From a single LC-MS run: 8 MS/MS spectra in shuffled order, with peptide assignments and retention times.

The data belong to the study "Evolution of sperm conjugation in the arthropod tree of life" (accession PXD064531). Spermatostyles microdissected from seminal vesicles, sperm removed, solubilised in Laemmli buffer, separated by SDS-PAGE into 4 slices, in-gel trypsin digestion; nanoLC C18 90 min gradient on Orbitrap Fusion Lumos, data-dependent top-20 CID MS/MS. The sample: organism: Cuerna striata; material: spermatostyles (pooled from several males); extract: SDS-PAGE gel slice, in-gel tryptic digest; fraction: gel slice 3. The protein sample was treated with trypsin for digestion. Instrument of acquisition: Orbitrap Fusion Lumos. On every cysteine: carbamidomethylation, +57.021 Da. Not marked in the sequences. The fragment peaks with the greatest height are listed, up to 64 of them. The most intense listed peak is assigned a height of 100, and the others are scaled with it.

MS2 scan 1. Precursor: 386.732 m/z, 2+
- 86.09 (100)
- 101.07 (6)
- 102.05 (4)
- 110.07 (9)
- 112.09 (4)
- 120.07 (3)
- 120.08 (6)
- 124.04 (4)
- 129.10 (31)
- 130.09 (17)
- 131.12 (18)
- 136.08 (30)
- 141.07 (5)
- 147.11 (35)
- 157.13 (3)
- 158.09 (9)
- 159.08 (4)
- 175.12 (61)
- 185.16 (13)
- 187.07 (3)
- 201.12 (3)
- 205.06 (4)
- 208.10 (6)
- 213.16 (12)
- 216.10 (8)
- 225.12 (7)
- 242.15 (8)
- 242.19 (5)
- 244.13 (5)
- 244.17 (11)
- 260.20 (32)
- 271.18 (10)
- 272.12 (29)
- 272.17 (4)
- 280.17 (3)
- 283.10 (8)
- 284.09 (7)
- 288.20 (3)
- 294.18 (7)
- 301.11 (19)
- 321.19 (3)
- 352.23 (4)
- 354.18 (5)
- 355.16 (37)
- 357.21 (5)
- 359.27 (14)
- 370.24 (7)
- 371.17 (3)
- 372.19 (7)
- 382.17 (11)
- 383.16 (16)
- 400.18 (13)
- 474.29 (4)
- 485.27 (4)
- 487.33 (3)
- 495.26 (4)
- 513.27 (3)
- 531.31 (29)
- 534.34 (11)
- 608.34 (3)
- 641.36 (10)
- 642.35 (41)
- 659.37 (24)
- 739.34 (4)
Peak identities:
ion	m/z
y1 +K	147.11
y2 +L	260.20
y3 +V	359.27
y4 +D	474.29
y5 +G	531.31
y6 +Q	659.37
b2 +IQ	242.15
b5 +GDV	513.27
y1-H2O	129.10
y1-NH3	130.09
y2-H2O	242.19
y6-H2O	641.36
y6-NH3	642.35
y6-H2O++	321.19
b2-NH3	225.12
b5-H2O	495.26
b6-H2O	608.34
a3	271.18
a5	485.27
internal-GDV	272.12
internal-QGD	301.11
internal-QGDV	400.18
immonium Q	101.07
Shortlist:
1. IQGDVLK, 0.99
Recorded at 39.4 min

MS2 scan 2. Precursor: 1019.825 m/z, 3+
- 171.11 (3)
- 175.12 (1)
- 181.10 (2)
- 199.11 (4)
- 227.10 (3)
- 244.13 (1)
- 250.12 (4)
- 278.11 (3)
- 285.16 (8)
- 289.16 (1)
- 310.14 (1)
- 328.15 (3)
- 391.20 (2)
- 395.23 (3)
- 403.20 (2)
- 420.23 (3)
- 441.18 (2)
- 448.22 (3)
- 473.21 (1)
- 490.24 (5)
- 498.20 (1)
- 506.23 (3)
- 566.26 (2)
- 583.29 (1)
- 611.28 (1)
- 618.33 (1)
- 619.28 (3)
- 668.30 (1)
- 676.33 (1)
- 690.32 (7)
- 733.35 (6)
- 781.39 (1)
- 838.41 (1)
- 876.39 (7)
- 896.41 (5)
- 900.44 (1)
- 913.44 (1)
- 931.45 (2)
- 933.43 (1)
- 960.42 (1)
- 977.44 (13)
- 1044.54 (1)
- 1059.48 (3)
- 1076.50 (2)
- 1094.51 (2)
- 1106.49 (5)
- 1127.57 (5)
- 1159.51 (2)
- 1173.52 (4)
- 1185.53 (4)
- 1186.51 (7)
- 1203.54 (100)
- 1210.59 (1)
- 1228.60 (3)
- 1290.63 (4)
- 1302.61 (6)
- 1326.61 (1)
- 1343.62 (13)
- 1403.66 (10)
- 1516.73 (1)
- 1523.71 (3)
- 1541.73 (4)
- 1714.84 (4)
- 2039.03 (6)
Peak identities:
ion	m/z
y1 +R	175.12
y2 +N	289.16
y4 +NS	490.24
y5 +E	619.28
y5++	310.14
y6 +A	690.32
y7 +W	876.39
y8 +T	977.44
y9 +E	1106.49
y10 +P	1203.54
y11 +V	1302.61
y12 +T	1403.66
y13 +I	1516.73
y15 +PT	1714.84
b2 +GI	171.11
b3 +N	285.16
b4 +Y	448.22
b5 +Y	611.28
b6 +G	668.30
b8 +GI	838.41
b11 +DKF	1228.60
b12 +D	1343.62
b14 +PT	1541.73
y4-NH3	473.21
y8-NH3	960.42
y10-H2O	1185.53
y10-NH3	1186.51
b11-H2O	1210.59
b12-NH3	1326.61
b14-H2O	1523.71
a4	420.23
a5	583.29
internal-PT-H2O	181.10
internal-PT	199.11
internal-PE	227.10
internal-DK	244.13
internal-NY-CO	250.12
internal-NY	278.11
internal-PET	328.15
internal-INY	391.20
internal-NYY	441.18
internal-NYYG	498.20
internal-DKFD	506.23
Shortlist:
1. GINYYGGIDKFDPTITVPETWAENSNR, 0.99
Recorded at 96.7 min

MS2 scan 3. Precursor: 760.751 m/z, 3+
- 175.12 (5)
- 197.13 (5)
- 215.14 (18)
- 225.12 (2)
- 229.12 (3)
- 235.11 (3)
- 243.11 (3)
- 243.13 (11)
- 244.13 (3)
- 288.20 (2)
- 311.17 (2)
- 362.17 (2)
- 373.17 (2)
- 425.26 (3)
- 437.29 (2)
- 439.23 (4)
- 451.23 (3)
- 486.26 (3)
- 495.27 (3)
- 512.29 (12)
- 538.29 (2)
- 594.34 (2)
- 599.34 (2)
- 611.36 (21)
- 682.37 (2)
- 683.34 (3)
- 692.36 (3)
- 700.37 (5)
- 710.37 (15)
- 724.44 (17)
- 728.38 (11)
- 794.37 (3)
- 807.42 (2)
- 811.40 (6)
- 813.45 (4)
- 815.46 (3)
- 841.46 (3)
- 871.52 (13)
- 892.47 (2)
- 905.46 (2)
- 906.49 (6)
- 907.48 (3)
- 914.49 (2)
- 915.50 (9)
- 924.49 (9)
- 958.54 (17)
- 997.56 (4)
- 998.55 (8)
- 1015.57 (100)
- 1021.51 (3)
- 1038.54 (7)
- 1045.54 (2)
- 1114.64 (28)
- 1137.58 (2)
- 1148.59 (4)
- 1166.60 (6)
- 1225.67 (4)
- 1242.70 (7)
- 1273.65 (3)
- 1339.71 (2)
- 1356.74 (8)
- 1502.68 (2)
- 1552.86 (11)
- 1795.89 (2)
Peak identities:
ion	m/z
y1 +R	175.12
y2 +L	288.20
y3 +H	425.26
y4 +S	512.29
y5 +V	611.36
y6 +I	724.44
y7 +F	871.52
y8 +S	958.54
y9 +G	1015.57
y10 +V	1114.64
y11 +Q	1242.70
y12 +N	1356.74
y14 +PV	1552.86
y15++ +E	841.46
b2 +EL	243.13
b5 +IDK	599.34
b6 +E	728.38
b9 +PVN	1038.54
b10 +Q	1166.60
y4-NH3	495.27
y5-NH3	594.34
y9-H2O	997.56
y9-NH3	998.55
y11-NH3	1225.67
y12-NH3	1339.71
b2-H2O	225.12
b6-H2O	710.37
b7-H2O	807.42
b8-H2O	906.49
b8-NH3	907.48
b9-NH3	1021.51
b10-H2O	1148.59
a2	215.14
internal-PV	197.13
internal-ID	229.12
internal-SF	235.11
internal-NQ	243.11
internal-DK	244.13
internal-PVN	311.17
internal-DKE	373.17
internal-PVNQ	439.23
internal-IDKE	486.26
Shortlist:
1. ELIDKEPVNQVGSFIVSHLR, 0.99
Recorded at 94.7 min

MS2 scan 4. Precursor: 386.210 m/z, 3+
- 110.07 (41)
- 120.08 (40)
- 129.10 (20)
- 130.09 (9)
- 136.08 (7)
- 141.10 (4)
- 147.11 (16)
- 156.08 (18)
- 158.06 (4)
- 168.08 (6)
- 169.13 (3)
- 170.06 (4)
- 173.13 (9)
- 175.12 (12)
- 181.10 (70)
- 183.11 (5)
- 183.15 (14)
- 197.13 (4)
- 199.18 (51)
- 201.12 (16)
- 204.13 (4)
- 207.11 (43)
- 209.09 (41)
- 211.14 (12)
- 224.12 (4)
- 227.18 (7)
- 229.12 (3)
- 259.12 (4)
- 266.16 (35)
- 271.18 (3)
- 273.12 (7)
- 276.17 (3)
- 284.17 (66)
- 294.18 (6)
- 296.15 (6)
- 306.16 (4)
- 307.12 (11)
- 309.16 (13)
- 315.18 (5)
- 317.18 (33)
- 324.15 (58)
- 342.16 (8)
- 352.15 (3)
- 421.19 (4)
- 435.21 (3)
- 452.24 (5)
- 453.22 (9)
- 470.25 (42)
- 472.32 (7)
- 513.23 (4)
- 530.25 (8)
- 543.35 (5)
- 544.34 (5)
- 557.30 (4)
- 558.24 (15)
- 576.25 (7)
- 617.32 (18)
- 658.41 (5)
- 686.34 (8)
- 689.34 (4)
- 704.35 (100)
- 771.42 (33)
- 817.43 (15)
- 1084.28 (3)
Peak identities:
ion	m/z
y1 +K	147.11
y2 +H	284.17
y3 +W	470.25
y4 +F	617.32
y4++	309.16
y5 +S	704.35
y6 +I	817.43
y1-H2O	129.10
y1-NH3	130.09
y2-H2O	266.16
y3-H2O	452.24
y3-NH3	453.22
y5-H2O	686.34
b2-H2O	209.09
internal-IS-CO	173.13
internal-IS-H2O	183.11
internal-PL-CO	183.15
internal-LI-CO	199.18
internal-IS	201.12
internal-PL	211.14
internal-LI	227.18
internal-WH-CO	296.15
internal-WH	324.15
internal-SFW	421.19
internal-SFWH	558.24
immonium H	110.07
immonium F	120.08
Shortlist:
1. EPLISFWHK, 0.99
Recorded at 76.4 min

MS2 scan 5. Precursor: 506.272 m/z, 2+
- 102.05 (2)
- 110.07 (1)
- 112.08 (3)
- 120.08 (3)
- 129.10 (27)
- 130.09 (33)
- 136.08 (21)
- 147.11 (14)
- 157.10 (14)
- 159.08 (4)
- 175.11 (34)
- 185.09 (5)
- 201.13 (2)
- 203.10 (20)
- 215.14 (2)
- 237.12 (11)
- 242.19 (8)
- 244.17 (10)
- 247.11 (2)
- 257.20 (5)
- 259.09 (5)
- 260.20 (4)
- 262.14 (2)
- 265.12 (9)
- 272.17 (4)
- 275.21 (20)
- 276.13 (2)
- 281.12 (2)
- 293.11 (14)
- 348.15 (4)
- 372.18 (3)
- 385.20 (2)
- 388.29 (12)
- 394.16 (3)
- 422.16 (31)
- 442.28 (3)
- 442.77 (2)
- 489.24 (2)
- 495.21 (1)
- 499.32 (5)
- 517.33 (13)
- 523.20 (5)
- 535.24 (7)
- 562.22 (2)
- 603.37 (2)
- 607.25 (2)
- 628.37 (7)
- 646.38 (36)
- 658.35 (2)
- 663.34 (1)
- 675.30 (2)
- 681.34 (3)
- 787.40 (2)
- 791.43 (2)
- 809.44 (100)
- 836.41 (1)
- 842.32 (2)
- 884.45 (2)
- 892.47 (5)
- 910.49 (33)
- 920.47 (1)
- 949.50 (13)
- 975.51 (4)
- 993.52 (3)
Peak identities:
ion	m/z
y1 +K	147.11
y2 +K	275.21
y3 +I	388.29
y4 +E	517.33
y5 +E	646.38
y6 +Y	809.44
y7 +T	910.49
b2 +TT	203.10
b4 +YE	495.21
y1-H2O	129.10
y1-NH3	130.09
y2-H2O	257.20
y4-H2O	499.32
y5-H2O	628.37
y6-H2O	791.43
y7-H2O	892.47
b2-H2O	185.09
b3-H2O	348.15
a2	175.11
internal-TY-CO	237.12
internal-IK	242.19
internal-TY-H2O	247.11
internal-EE	259.09
internal-TY	265.12
internal-YE	293.11
internal-EEI	372.18
internal-TYE	394.16
internal-YEE	422.16
internal-TYEE	523.20
internal-YEEI	535.24
immonium E	102.05
immonium Y	136.08
Shortlist:
1. TTYEEIKK, 0.99
Recorded at 27.0 min

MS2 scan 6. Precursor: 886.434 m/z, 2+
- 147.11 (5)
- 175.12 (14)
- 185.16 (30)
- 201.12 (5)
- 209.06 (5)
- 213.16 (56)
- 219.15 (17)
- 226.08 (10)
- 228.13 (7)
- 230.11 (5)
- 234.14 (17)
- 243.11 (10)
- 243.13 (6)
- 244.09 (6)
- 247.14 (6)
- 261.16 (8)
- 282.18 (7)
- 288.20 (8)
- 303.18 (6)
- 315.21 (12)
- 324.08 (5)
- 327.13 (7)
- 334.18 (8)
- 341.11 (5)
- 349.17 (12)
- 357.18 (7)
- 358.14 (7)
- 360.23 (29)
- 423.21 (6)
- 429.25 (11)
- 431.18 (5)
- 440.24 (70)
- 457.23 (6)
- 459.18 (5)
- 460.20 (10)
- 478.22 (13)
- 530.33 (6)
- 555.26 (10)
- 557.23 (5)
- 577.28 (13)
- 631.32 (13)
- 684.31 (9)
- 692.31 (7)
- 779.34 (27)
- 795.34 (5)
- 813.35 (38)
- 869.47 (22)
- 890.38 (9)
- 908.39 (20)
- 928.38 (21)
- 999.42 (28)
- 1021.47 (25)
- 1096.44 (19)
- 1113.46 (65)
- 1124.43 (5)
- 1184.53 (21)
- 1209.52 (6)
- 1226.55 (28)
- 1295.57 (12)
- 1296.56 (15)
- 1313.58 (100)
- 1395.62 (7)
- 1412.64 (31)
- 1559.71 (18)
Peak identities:
ion	m/z
y1 +R	175.12
y2 +Q	303.18
y3 +H	440.24
y4 +D	555.26
y5 +E	684.31
y6 +E	813.35
y7 +D	928.38
y8 +A	999.42
y9 +N	1113.46
y9++	557.23
y10 +I	1226.55
y11 +S	1313.58
y12 +V	1412.64
y13 +F	1559.71
b2 +VL	213.16
b3 +F	360.23
y3-NH3	423.21
y6-H2O	795.34
y9-NH3	1096.44
y10-NH3	1209.52
y11-H2O	1295.57
y11-NH3	1296.56
y12-NH3	1395.62
a2	185.16
internal-SI	201.12
internal-FV-CO	219.15
internal-IN	228.13
internal-FV	247.14
internal-LF	261.16
internal-FVS	334.18
Shortlist:
1. VLFVSINADEEDHQR, 0.99
Probably mixed in: NQDTQYLESDVEDSK (2+, m/z 885.89): y1 147.11, y2 234.14, b2 243.11, y3 349.17, b3 358.14, b4 459.18, y4 478.22, y5 577.28, y6 692.31, y7 779.34, y8 908.39, y9 1021.47, y10 1184.53
Recorded at 68.3 min

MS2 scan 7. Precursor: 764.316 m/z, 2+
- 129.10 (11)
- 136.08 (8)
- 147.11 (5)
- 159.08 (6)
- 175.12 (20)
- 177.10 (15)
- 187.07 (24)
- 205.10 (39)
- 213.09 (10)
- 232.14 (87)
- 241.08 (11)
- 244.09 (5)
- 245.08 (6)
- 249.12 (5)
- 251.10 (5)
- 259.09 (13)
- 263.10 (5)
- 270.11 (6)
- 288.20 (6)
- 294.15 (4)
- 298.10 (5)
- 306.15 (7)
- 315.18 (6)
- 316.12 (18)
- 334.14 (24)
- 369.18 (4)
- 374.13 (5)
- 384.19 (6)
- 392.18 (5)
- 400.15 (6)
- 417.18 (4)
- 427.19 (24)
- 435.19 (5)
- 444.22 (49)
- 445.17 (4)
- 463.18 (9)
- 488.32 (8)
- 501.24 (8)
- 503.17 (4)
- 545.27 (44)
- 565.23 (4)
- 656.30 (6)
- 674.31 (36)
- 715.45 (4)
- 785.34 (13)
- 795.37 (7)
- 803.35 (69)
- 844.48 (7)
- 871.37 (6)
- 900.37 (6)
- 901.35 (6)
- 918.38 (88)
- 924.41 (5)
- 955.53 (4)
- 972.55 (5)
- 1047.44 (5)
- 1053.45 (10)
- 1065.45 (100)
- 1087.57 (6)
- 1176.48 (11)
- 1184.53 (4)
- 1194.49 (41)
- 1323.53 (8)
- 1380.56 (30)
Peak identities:
ion	m/z
y1 +R	175.12
y2 +G	232.14
y4 +PD	444.22
y5 +T	545.27
y6 +E	674.31
y7 +E	803.35
y8 +D	918.38
y9 +F	1065.45
y10 +E	1194.49
y11 +E	1323.53
y12 +G	1380.56
b2 +FG	205.10
b3 +E	334.14
b4 +E	463.18
y4-NH3	427.19
y6-H2O	656.30
y7-H2O	785.34
y8-H2O	900.37
y8-NH3	901.35
y9-H2O	1047.44
y10-H2O	1176.48
b4-H2O	445.17
a2	177.10
a3	306.15
a4	435.19
internal-GE-CO	159.08
internal-GE	187.07
internal-PD	213.09
internal-EE-H2O	241.08
internal-DE	245.08
internal-EE	259.09
internal-FD	263.10
internal-PDG	270.11
internal-GEE-H2O	298.10
internal-GEE	316.12
Shortlist:
1. FGEEFDEETPDGR, 0.99
Recorded at 63.5 min

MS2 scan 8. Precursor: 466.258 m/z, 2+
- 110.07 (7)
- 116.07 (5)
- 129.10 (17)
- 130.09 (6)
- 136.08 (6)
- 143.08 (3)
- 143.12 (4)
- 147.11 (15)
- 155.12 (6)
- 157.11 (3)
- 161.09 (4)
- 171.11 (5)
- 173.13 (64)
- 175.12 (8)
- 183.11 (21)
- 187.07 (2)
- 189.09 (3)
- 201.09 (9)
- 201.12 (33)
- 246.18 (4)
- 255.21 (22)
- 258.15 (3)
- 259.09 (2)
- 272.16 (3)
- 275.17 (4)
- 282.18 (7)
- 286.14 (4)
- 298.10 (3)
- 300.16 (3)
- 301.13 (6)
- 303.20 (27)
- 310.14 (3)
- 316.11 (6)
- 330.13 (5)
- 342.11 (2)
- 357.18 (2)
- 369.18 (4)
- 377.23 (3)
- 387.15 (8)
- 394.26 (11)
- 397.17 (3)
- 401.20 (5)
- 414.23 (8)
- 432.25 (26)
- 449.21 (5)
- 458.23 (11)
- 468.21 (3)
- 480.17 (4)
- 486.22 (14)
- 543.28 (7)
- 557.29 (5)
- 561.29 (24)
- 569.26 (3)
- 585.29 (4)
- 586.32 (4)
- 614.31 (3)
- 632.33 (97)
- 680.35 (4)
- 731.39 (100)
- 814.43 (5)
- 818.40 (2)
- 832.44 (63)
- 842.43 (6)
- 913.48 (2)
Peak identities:
ion	m/z
y1 +K	147.11
y2 +V	246.18
y3 +G	303.20
y4 +E	432.25
y5 +E	561.29
y6 +A	632.33
y7 +V	731.39
y8 +T	832.44
b2 +VT	201.12
y1-H2O	129.10
y1-NH3	130.09
y4-H2O	414.23
y5-H2O	543.28
y6-H2O	614.31
y8-H2O	814.43
b2-H2O	183.11
b3-H2O	282.18
a2	173.13
internal-VA-CO	143.12
internal-VA	171.11
internal-EG	187.07
internal-AE	201.09
internal-EE	259.09
internal-EGV	286.14
internal-EEG-H2O	298.10
internal-VAE	300.16
internal-EEG	316.11
internal-AEE	330.13
internal-AEEG	387.15
internal-TVAE	401.20
Shortlist:
1. VTVAEEGVK, 0.99
Recorded at 37.0 min